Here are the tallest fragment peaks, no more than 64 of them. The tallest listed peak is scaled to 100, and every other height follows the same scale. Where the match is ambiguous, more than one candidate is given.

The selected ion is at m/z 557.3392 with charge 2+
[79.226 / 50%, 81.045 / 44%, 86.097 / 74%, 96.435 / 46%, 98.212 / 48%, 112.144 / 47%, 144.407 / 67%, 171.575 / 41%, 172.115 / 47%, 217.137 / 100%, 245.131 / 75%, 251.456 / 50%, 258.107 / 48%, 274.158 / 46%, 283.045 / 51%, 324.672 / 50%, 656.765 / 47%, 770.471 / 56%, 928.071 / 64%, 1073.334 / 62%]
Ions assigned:
y7 770.471
b2 +ML 245.131
a2 217.137
Imm-L/I 86.097
Sequence: MLVPQVVSLK, probability 60%
Measured neutral mass: 1112.664 Da

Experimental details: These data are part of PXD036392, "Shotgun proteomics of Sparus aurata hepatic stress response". Biological source: Sparus aurata. Liver proteins extracted in urea/thiourea/CHAPS, cleaned up, SP3 digestion with Trypsin/LysC; 500 ng peptides on nanoLC (50 cm C18 EASY-Spray) coupled to Q Exactive, positive-mode DDA top-10 HCD, label-free. The peptides result from digestion with trypsin. The mass spectrometer used for acquisition was Q Exactive.